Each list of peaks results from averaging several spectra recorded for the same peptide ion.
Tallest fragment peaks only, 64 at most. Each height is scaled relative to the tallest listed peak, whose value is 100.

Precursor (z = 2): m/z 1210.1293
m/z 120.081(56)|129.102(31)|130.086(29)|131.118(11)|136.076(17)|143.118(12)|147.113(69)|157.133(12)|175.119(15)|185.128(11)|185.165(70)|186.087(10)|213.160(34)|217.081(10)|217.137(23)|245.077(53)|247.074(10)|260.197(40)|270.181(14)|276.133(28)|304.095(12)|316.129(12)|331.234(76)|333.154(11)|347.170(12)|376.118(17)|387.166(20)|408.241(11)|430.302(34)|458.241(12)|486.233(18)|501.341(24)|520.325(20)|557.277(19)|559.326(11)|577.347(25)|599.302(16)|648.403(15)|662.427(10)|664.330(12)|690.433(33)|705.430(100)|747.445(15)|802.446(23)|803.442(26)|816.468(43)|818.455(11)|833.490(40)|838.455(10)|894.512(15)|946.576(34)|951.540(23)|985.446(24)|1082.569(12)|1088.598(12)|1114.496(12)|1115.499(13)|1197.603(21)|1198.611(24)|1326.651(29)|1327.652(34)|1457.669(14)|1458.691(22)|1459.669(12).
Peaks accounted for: 147.113 is y1 +K; 260.197 is y2 +L; 331.234 is y3 +A; 430.302 is y4 +V; 501.341 is y5 +A; 648.403 is y6 +F; 705.430 is y7 +G; 833.490 is y8 +Q; 946.576 is y9 +L; 213.160 is b2 +IV; 270.181 is b3 +G; 520.325 is b5 +IH; 577.347 is b6 +G; 690.433 is b7 +I; 747.445 is b8 +G; 894.512 is b9 +F; 951.540 is b10 +G; 1082.569 is b11 +M; 1197.603 is b12 +D; 599.302 is b12++; 1326.651 is b13 +E; 129.102 is y1-H2O; 130.086 is y1-NH3; 816.468 is y8-NH3; 559.326 is b6-H2O; 185.165 is a2; 662.427 is a7; 157.133 is internal AL-CO; 185.128 is internal AL; 186.087 is internal QG; 217.081 is internal DE-CO; 245.077 is internal DE; 247.074 is internal MD; 276.133 is internal GFA; 304.095 is internal GMD; 333.154 is internal QGF; 376.118 is internal MDE; 120.081 is Imm-F; 1198.611 is b12 13C; 1327.652 is b13 13C
Top hit: IVGIHGIGFGMDEM(+15.99)LQGFAVALK
Match confidence: 0.99
Formula: C110H175N27O30S2; Monoisotopic mass: 2418.2440 Da; Protein match: Glutathione reductase (gor, P06715); Protein's organism: Escherichia coli; Residues whose order the peaks leave open: I1-V2, I4-H5

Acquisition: In terms of species, the sample is from Escherichia coli. The peptide ions were fragmented by HCD.